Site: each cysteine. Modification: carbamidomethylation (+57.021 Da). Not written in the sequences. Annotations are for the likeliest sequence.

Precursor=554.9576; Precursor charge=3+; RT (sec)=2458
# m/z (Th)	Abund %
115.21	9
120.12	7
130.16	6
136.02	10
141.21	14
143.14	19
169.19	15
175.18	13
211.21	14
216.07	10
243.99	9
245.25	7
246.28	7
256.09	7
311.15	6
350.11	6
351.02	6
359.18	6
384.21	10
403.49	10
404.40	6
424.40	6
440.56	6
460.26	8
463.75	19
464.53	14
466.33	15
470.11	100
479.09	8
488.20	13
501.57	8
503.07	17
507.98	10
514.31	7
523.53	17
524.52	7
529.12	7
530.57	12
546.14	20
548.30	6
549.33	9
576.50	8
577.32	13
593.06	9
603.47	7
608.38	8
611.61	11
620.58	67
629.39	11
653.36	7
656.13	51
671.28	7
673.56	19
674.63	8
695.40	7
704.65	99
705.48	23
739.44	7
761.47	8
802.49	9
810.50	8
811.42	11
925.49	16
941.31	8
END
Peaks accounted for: 175.18 (y1), 359.18 (y3), 488.20 (y4), 603.47 (y5), 811.42 (y7), 925.49 (y8), 548.30 (y10++), 620.58 (y12++), 656.13 (y13++), 704.65 (y14++), 470.11 (y14+++), 507.98 (y15+++), 143.14 (b2), 424.40 (b5), 695.40 (y14-H2O++), 115.21 (a2), 549.33 (precursor-H2O+++)
Call: AALPASGAVNHADQ[+0.9840]LAR, highly likely / AALPASGAVN[+0.9840]HADQLAR, less likely
Too few site-determining ions to place the modification firmly.
Chemical formula: C70H115N23O24
Precursor mass error: +1.5 ppm
Share of listed intensity explained: 49%
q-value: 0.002
Residues whose order the peaks leave open: S6-G7, A8-V9, H11-A12, L15-A16

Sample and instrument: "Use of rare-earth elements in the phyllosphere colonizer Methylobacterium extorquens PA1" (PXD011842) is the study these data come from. Sample organism: Methylorubrum extorquens PA1. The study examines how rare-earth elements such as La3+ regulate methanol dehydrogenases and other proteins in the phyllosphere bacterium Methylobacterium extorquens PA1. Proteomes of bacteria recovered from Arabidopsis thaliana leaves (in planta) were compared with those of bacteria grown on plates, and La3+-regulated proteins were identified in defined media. Proteolytic enzyme: trypsin. Instrument: Orbitrap Fusion, HCD. Fragment m/z values are accurate only to about 0.5.